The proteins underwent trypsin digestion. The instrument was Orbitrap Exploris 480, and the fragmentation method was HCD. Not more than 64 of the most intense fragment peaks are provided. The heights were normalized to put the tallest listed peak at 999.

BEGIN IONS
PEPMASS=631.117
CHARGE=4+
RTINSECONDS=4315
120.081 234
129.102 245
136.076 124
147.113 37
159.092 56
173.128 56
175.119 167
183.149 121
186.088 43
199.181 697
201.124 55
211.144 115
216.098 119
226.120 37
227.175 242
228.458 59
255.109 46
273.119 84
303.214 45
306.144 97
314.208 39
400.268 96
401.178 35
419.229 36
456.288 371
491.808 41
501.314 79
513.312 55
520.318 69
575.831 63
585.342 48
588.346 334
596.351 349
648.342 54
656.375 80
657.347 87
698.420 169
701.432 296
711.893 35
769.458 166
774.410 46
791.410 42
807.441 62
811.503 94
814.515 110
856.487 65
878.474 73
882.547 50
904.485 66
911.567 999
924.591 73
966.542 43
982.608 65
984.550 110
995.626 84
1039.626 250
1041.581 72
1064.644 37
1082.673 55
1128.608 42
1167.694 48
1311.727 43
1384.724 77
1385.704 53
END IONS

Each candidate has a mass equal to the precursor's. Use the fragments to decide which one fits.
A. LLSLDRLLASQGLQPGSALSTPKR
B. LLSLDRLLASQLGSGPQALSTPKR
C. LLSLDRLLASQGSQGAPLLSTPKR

The answer is LLSLDRLLASQGSQGAPLLSTPKR, option C. Tally of matched b and y ions: 15 for A, 15 for B and 22 for C.

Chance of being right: 0.99
Fragment matches: 173.13: internal-LS-28, 175.12: y1, 183.15: internal-PL-28, 186.09: internal-QG, 199.18: a2, 201.12: internal-LS, 211.14: internal-PL, 216.10: internal-SQ, 226.12: internal-GAP, 227.18: b2, 255.11: internal-SQG-18, 273.12: internal-SQG, 303.21: y2, 314.21: b3, 400.27: y3, 401.18: internal-QGSQ, 456.29: y8^2, 491.81: y9^2, 501.31: y4, 520.32: y10^2, 575.83: y11-17^2, 588.35: y5, 656.38: y13^2, 698.42: b6, 701.43: y6, 711.89: y14-17^2, 811.50: b7, 814.52: y7, 911.57: y8, 924.59: b8, 982.61: y9, 995.63: b9, 1039.63: y10, 1064.64: b10-18, 1167.69: y11, 1311.73: y13